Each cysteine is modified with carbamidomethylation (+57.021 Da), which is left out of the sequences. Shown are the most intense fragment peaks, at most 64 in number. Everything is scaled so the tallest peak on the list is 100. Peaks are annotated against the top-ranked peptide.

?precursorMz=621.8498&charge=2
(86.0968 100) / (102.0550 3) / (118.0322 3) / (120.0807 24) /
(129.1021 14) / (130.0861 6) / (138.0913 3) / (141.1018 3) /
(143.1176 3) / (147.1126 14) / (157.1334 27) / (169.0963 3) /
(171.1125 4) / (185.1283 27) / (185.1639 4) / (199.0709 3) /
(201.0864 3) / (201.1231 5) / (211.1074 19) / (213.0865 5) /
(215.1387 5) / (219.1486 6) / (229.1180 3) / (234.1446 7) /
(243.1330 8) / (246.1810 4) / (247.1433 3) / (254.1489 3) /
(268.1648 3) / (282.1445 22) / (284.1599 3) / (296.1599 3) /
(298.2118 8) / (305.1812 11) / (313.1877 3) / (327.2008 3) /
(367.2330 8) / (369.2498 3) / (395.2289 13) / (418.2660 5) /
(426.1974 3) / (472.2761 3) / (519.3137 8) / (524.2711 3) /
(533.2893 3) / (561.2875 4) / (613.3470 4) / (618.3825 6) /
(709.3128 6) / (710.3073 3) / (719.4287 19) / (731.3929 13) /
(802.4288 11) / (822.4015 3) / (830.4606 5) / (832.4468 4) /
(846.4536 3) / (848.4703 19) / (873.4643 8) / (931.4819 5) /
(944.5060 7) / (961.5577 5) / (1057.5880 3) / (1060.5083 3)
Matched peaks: Imm-L/I at 86.0968 | Imm-E at 102.0550 | y(1)-H2O at 129.1021 | y(1)-NH3 at 130.0861 | y(1) at 147.1126 | int. AL-CO at 157.1334 | int. AL at 185.1283 | int. TV at 201.1231 | b(2) at 211.1074 | int. TI at 215.1387 | y(2) at 234.1446 | int. LE at 243.1330 | a(3) at 254.1489 | b(3) at 282.1445 | y(3) at 305.1812 | a(4) at 367.2330 | b(4) at 395.2289 | y(4) at 418.2660 | y(9)-H2O(2+) at 472.2761 | y(5) at 519.3137 | b(5) at 524.2711 | y(6) at 618.3825 | y(7) at 719.4287 | y(8)-H2O at 830.4606 | y(8) at 848.4703 | y(9) at 961.5577
Assignment: ID[Dehydrated]ALETVTIASK
Match confidence: fairly high, 85%
Monoisotopic mass: 1241.6867 Da
Cleavages seen: 10 of 11
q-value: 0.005
Observed mass: 1241.685 Da
Residues whose order the peaks leave open: I1-D2

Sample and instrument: Experimental condition: method: data-dependent acquisition. Enzyme used for proteolysis: trypsin. The spectra were recorded with HCD fragmentation.